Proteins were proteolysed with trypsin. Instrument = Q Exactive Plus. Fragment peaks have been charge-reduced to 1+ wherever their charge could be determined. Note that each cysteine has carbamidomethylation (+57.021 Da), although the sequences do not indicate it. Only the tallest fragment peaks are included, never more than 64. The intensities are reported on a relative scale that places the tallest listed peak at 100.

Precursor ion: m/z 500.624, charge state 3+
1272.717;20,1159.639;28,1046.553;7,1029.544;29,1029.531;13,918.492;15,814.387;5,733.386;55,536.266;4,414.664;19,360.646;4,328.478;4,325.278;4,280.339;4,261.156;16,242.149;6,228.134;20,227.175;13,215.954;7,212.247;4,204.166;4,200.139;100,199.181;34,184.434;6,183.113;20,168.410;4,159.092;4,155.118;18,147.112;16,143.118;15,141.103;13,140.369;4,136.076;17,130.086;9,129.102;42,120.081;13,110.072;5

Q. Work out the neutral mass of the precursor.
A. First m/z − 1.00728, then × 3: 1498.850 Da.

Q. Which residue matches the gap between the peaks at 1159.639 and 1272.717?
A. Subtraction gives 113.078, which matches the residue mass of leucine or isoleucine (L/I) (113.084).

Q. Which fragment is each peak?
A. 147.112 y1 +K | 261.156 y2 +N | 733.386 y6 | 918.492 y8 +GK | 1046.553 y9 +Q | 1159.639 y10 +I | 1272.717 y11 +L | 228.134 b2 +NI | 129.102 y1-18 | 130.086 y1-17 | 1029.531 y9-17 | 200.139 a2 | 199.181 int IL-28 | 227.175 int IL | 242.149 int IQ | 120.081 imm. F

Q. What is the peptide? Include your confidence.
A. NILIQGKPFDINK, almost certain